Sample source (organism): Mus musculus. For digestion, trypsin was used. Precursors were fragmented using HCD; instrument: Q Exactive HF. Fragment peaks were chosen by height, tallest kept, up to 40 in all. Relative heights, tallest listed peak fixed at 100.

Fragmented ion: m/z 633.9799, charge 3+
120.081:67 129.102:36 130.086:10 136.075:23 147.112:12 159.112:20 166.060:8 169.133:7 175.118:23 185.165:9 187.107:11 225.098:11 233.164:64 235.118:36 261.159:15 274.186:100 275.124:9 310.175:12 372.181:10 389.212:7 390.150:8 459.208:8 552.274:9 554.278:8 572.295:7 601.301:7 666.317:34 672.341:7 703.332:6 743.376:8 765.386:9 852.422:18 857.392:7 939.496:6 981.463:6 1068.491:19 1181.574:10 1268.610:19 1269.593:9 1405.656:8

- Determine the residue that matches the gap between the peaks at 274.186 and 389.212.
  The peaks are 115.026 apart, matching aspartate (D) with residue mass 115.027.

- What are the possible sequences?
  * IFPHHSISESVNYDVR, 99%

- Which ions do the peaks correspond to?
  120.081 imm(F)
136.075 imm(Y)
159.112 SV-28 internal
175.118 y1
187.107 SV internal
225.098 HS internal
233.164 a2
235.118 PH internal
261.159 b2
274.186 y2
275.124 HH internal
389.212 y3
459.208 PHHS internal
552.274 y4
572.295 PHHSI internal
666.317 y5
703.332 y12^2+
765.386 y6
852.422 y7
981.463 y8
1068.491 y9
1181.574 y10
1268.610 y11
1405.656 y12

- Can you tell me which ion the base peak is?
  The peak at m/z 274.186 comes from y2, that is, the last 2 residues (VR), charge 1+.

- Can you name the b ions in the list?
  b2.

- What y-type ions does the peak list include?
  y1, y2, y3, y4, y5, y6, y7, y8, y9, y10, y11 and y12.